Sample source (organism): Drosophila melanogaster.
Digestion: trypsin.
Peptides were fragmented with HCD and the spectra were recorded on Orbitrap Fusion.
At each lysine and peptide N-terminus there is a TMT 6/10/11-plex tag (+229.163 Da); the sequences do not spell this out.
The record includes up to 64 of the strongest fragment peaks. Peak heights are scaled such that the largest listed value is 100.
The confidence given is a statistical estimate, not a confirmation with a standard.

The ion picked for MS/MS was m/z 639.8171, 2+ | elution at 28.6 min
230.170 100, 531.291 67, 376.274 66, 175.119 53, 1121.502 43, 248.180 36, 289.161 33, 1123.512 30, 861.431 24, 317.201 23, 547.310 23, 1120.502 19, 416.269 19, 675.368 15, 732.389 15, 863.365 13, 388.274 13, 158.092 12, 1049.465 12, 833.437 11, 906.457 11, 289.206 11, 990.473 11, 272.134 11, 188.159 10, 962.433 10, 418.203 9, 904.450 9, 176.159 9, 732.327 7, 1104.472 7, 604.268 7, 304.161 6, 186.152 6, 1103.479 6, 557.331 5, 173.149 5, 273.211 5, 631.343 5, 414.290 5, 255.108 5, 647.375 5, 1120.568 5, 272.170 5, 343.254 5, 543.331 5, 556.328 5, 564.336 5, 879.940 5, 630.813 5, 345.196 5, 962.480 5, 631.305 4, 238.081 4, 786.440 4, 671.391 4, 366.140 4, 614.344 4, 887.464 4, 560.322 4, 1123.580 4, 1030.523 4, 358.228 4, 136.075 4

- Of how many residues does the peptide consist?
  Residues: 9.

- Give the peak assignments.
  158.092 y1-NH3+
175.119 y1+
230.170 whole tag
272.134 y2-NH3+
289.161 y2+
289.206 a1+
317.201 b1+
388.274 a2+
416.269 b2+
418.203 y3+
547.310 b3+
604.268 y5+
630.813 parent-H2O++
631.305 parent-NH3++
647.375 a4+
675.368 b4+
732.327 y6+
732.389 b5+
833.437 a6+
861.431 b6+
863.365 y7+
962.433 y8+
962.480 a7+
990.473 b7+

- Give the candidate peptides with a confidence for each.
  SVMQGEENR
Posterior probability: 0.99

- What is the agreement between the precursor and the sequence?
  The theoretical value, m/z 639.8191, yields a relative error of -3.2 ppm.